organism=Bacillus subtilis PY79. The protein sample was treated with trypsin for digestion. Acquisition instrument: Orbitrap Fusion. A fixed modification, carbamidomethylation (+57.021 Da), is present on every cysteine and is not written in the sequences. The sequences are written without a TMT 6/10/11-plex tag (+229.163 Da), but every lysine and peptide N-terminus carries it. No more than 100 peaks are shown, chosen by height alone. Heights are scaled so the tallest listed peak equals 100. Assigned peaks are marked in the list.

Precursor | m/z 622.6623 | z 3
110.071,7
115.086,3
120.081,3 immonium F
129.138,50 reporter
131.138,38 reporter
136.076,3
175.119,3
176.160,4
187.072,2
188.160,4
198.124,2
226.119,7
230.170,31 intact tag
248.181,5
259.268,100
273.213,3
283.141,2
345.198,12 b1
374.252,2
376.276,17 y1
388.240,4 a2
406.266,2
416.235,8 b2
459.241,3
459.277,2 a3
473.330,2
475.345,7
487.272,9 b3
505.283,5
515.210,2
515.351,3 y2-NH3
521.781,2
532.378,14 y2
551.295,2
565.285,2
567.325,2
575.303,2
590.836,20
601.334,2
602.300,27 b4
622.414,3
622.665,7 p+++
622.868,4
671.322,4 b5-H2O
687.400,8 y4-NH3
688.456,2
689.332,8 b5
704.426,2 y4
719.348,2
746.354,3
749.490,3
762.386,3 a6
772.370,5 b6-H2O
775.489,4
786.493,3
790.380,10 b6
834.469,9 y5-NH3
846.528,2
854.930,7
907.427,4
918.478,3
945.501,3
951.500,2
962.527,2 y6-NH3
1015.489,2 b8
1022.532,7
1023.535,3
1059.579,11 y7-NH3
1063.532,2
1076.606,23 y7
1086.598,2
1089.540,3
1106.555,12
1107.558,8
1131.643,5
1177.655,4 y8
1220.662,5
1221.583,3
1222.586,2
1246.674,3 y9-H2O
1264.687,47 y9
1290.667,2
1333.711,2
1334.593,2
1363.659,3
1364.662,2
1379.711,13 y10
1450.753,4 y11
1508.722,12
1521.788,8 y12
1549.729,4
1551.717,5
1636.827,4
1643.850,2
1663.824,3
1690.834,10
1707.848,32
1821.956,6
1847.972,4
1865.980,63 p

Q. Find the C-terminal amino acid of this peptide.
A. Lysine (K).

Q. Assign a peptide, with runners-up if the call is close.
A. DAAN(deam)STPQFGDRK, 0.99

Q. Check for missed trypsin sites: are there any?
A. No cut occurred after R12, so the count is 1.

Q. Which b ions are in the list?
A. b1, b2, b3, b4, b5, b6 and b8.